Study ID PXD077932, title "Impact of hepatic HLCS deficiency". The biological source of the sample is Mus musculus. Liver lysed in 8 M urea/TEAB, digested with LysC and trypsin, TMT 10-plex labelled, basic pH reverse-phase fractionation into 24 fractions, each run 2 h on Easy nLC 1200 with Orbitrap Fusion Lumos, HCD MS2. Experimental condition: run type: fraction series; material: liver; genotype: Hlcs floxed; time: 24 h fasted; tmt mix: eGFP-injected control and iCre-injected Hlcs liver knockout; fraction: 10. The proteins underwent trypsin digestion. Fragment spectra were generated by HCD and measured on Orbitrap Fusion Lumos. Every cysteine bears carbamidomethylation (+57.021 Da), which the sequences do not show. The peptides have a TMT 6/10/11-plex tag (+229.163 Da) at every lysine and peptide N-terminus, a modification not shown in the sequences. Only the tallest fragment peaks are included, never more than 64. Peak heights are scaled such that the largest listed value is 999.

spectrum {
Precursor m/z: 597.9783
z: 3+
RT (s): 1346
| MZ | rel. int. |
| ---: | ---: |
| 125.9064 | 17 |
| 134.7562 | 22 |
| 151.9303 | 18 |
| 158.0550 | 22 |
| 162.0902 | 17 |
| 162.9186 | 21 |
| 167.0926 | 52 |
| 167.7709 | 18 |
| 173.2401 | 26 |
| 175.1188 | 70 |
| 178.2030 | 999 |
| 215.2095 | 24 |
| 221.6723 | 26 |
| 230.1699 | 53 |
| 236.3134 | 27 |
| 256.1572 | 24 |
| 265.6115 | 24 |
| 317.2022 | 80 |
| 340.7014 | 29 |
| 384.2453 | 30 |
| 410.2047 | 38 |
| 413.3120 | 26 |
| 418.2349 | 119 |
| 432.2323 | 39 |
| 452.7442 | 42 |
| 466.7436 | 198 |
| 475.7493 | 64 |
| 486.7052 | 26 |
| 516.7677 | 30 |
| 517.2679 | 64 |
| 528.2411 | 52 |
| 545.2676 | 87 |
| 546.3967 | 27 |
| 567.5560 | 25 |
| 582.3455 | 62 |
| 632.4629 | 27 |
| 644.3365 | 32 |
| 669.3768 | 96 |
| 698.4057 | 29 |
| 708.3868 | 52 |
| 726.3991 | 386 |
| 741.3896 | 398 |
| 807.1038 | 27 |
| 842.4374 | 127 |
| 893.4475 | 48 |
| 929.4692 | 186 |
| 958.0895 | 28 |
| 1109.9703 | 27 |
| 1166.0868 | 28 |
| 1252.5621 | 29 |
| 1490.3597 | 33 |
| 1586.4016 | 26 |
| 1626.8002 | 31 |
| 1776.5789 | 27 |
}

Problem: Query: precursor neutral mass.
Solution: It comes to 1790.913 Da, via (m/z − 1.00728) × 3.

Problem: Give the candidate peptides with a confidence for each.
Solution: SPPASGHSTPVGPTDR (99%)

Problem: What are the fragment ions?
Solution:
* 741.3896 = y7
* 726.3991 = b6
* 466.7436 = b8-H2O++
* 929.4692 = y9
* 842.4374 = y8
* 669.3768 = b5
* 545.2676 = y5
* 317.2022 = b1
* 175.1188 = y1
* 475.7493 = b8++
* 517.2679 = b9-H2O++
* 582.3455 = b4
* 230.1699 = tag ion
* 708.3868 = b6-H2O
* 528.2411 = y5-NH3
* 432.2323 = b7++
* 410.2047 = int. PPASG
* 644.3365 = y6
* 698.4057 = a6

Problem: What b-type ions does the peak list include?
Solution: b1, b4, b5, b6, b7 and b8.

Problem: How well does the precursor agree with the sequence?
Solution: Calculated m/z: 597.9777; error: +0.9 ppm.

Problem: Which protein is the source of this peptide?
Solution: protein-serine/threonine phosphatase (Ssh3, A0A498WGL8), residues 9 to 24.

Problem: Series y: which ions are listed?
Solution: y1, y5, y6, y7, y8 and y9.